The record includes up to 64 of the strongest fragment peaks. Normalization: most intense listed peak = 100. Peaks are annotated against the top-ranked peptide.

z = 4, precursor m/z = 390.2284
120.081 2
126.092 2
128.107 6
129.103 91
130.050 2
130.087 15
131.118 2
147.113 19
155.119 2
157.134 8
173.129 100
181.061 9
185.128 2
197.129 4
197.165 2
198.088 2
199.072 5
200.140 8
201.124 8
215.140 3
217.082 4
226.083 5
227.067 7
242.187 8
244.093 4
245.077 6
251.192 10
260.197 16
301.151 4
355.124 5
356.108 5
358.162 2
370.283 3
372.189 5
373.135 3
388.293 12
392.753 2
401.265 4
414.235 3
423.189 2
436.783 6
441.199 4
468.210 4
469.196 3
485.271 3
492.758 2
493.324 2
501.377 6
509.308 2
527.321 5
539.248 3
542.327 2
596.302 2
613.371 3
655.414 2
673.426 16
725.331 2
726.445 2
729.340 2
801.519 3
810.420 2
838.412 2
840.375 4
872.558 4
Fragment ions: y1 147.113; y2 260.197; y3 388.293; y4 501.377; y4++ 251.192; y6 673.426; y7 801.519; y7++ 401.265; y8 872.558; y8++ 436.783; y9++ 493.324; b2 201.124; y1-H2O 129.103; y1-NH3 130.087; y2-H2O 242.187; y3-H2O 370.283; y6-H2O 655.414; y7-NH3++ 392.753; a2 173.129; IA-CO internal 157.134; IA internal 185.128; AK internal 200.140; DE-CO internal 217.082; DE-H2O internal 227.067; QD internal 244.093; DE internal 245.077; KGD internal 301.151; QDE-H2O internal 355.124; DEI internal 358.162; AKGD internal 372.189; QDE internal 373.135; KGDI internal 414.235
Suggested sequence: SLQDEIAKGDIKLK
How sure: 0.99
Modifications: none; Elemental formula: C68H120N18O23; Precursor mass error: +4.6 ppm; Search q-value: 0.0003; Protein: OmpA-like domain-containing protein (NITMOv2_2507, A0A0K2GD97); Organism: Nitrospira moscoviensis; Measured neutral mass: 1556.884 Da

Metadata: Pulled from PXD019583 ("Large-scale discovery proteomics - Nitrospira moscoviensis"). Derived from Nitrospira moscoviensis. Sample conditions: strain: M-1; genome: NZ_CP011801.1; material: cells; medium: NOB mineral salts medium with nitrite; setting: membrane bioreactor, steady state; extract: membrane protein fraction (DDM solubilised). Cleavage enzyme: trypsin. The peptides were measured on Q Exactive.